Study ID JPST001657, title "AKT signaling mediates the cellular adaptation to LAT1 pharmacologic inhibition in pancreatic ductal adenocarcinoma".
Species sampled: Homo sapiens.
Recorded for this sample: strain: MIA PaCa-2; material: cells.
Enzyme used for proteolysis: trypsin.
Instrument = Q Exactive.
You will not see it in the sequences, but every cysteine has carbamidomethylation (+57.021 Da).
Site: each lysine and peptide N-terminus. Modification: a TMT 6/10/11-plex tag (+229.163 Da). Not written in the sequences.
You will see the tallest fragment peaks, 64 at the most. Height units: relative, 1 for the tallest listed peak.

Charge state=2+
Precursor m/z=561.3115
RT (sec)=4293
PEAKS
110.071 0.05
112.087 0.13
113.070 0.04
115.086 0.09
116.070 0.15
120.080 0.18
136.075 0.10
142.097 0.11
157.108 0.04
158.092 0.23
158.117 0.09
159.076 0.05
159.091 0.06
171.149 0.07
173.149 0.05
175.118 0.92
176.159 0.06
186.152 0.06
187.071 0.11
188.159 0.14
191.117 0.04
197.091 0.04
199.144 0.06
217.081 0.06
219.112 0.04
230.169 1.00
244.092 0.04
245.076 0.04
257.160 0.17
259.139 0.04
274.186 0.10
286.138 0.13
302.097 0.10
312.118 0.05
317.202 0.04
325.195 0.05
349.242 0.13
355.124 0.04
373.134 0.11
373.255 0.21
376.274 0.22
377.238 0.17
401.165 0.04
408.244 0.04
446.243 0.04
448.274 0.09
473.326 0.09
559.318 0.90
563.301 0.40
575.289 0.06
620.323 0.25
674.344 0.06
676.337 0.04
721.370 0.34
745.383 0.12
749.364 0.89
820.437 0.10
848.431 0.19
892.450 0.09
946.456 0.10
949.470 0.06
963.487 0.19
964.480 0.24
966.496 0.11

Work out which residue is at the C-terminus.
The residue is arginine (R).

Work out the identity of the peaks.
{"175.12": "y1", "274.19": "y2", "373.26": "y3", "559.32": "y5", "674.34": "y6", "745.38": "y7", "377.24": "b1", "448.27": "b2", "563.30": "b3", "620.32": "b4", "749.36": "b5", "848.43": "b6", "157.11": "y1-H2O", "158.09": "y1-NH3", "257.16": "y2-NH3", "349.24": "a1", "721.37": "a5", "820.44": "a6", "159.08": "int. AD-CO", "171.15": "int. VV-CO", "187.07": "int. AD", "199.14": "int. VV", "244.09": "int. ADG", "286.14": "int. GEV", "302.10": "int. DGE", "373.13": "int. ADGE", "401.17": "int. DGEV", "112.09": "Imm-R-NH3", "120.08": "Imm-F", "230.17": "intact tag"}

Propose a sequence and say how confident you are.
FADGEVVR
Confidence in the match: confident
Not ruled out: none

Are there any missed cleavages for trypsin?
Zero.

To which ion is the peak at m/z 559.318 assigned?
The identity of the m/z 559.318 peak is y5: the last 5 residues (GEVVR), charge 1+.